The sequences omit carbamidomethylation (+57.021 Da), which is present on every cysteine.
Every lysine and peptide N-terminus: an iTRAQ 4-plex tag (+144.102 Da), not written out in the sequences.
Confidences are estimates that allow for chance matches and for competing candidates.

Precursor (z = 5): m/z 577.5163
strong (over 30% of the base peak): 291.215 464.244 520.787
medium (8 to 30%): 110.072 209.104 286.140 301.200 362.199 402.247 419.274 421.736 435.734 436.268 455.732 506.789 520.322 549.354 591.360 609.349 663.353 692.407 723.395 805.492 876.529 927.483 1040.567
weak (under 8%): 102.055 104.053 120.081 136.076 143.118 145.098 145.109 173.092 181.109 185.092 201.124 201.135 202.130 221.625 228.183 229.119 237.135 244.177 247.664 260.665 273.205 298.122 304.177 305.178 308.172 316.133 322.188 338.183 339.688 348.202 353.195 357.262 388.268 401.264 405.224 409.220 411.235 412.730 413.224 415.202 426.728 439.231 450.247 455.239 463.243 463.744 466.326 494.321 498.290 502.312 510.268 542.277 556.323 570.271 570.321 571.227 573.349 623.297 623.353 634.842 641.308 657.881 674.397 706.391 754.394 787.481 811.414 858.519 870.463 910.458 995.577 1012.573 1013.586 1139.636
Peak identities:
291.215 → y_1
419.274 → y_2
520.322 → y_3
260.665 → y_3^2
591.360 → y_4
692.407 → y_5
805.492 → y_6
876.529 → y_7
1013.586 → y_8
657.881 → y_11^2
244.177 → b_1
357.262 → b_2
494.321 → b_3
247.664 → b_3^2
609.349 → b_4
305.178 → b_4^2
723.395 → b_5
362.199 → b_5^2
870.463 → b_6
435.734 → b_6^2
927.483 → b_7
464.244 → b_7^2
1040.567 → b_8
520.787 → b_8^2
1139.636 → b_9
570.321 → b_9^2
634.842 → b_10^2
663.353 → b_11^2
273.205 → y_1-H2O
401.264 → y_2-H2O
402.247 → y_2-NH3
502.312 → y_3-H2O
573.349 → y_4-H2O
674.397 → y_5-H2O
787.481 → y_6-H2O
858.519 → y_7-H2O
995.577 → y_8-H2O
498.290 → y_8-H2O^2
353.195 → b_5-H2O^2
426.728 → b_6-H2O^2
910.458 → b_7-NH3
455.239 → b_7-H2O^2
455.732 → b_7-NH3^2
466.326 → a_3
1012.573 → a_8
145.098 → int TA-CO
173.092 → int TA
181.109 → int HA-CO
201.124 → int TV
209.104 → int HA
229.119 → int VE
237.135 → int VH
286.140 → int VEG
308.172 → int VHA
322.188 → int HAI
338.183 → int TVH
409.220 → int TVHA
439.231 → int TTVH
102.055 → imm(E)
104.053 → imm(M)
110.072 → imm(H)
120.081 → imm(F)
145.109 → tag ion
Best match: VIHDNFGIVEGLMTTVHAITATQK
Est. probability: 99%
Modifications: only the fixed ones | Formula: C123[13C]6H211N33[15N]2O37S | Calculated mass: 2882.5568 Da | Bond coverage: 20 of 23 | Order taken from the database: L12-M13, T14-V16

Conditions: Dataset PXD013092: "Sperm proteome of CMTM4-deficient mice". Biological source: Mus musculus. Experimental condition: material: sperm; itraq mix: Cmtm4 knockout and wild type. Cleaved with trypsin. The instrument was Q Exactive.